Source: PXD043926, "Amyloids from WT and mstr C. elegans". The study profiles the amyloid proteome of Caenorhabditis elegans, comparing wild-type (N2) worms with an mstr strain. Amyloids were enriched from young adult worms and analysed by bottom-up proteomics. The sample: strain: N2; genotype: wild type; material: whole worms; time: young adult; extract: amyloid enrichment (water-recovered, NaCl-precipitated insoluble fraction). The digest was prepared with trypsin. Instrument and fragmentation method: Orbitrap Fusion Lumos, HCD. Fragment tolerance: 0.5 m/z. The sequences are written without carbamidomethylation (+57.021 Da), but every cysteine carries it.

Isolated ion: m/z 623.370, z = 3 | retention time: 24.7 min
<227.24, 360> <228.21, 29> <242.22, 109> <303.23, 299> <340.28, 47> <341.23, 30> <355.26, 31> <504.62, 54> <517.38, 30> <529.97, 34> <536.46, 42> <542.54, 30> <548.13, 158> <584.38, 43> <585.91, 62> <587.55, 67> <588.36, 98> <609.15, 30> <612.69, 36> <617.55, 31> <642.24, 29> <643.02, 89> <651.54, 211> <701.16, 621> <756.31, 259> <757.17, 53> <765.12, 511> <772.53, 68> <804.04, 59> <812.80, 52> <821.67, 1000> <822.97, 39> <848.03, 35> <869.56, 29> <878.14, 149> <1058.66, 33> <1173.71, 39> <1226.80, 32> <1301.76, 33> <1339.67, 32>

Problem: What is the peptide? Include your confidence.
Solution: {"LLLQVQDASKAIAVDKR": "very strong"}

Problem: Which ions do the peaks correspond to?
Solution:
  303.23 y2
  517.38 y4
  588.36 y5
  772.53 y7
  1058.66 y10
  529.97 y10++
  1173.71 y11
  587.55 y11++
  1301.76 y12
  651.54 y12++
  701.16 y13++
  765.12 y14++
  821.67 y15++
  548.13 y15+++
  878.14 y16++
  227.24 b2
  340.28 b3
  584.38 b11++
  756.31 y14-H2O++ or y14-NH3++
  617.55 precursor-H2O+++

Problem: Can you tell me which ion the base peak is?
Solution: The annotation at m/z 821.67 is y15++, which stands for the last 15 residues (LQVQDASKAIAVDKR), charge 2+.